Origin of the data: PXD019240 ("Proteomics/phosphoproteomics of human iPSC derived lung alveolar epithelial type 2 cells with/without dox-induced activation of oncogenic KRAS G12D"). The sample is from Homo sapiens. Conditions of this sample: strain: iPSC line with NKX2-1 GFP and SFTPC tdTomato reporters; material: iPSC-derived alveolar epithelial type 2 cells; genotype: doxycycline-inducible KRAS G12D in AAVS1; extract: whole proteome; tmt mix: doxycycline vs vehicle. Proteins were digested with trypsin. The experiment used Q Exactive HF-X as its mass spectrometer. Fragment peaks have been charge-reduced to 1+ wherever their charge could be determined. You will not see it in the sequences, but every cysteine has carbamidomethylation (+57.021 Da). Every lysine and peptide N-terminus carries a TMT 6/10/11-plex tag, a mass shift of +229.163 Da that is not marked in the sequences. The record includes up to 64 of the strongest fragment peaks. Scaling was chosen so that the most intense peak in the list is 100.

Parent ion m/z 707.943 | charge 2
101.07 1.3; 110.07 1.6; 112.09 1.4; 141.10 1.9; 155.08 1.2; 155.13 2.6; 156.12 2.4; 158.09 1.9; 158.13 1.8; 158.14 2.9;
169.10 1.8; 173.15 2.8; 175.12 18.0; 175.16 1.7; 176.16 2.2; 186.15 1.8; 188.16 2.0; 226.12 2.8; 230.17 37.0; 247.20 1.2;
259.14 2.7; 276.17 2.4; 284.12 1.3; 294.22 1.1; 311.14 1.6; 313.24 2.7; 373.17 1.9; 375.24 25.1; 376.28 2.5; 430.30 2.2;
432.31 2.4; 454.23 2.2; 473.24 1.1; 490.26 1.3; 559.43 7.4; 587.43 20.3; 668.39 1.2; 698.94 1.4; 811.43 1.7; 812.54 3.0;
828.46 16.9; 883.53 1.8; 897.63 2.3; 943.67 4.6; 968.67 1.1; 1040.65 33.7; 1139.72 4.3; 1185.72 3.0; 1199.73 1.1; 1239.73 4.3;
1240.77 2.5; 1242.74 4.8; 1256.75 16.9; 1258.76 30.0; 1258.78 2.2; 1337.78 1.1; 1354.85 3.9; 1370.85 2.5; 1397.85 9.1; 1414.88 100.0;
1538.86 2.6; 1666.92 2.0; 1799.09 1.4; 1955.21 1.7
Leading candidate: KPQLDVTR
Match confidence: confident, 99%
Elemental formula: C57[13C]8H113N15[15N]2O17
Matched intensity: 67%
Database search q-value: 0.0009
From protein: Ribosome biogenesis regulatory protein homolog (RRS1, Q15050)
Organism: Homo sapiens
Order not shown by the fragments: P2-Q3
Peak assignments:
  175.12 y1
  276.17 y2
  375.24 y3
  490.26 y4
  828.46 y7
  587.43 b1
  812.54 b3
  1040.65 b5
  1139.72 b6
  1240.77 b7
  158.09 y1-NH3
  259.14 y2-NH3
  473.24 y4-NH3
  811.43 y7-NH3
  559.43 a1
  698.94 p-H2O++
  1414.88 p
  454.23 PQLD internal
  101.07 Imm-Q
  112.09 Imm-R-NH3
  230.17 whole tag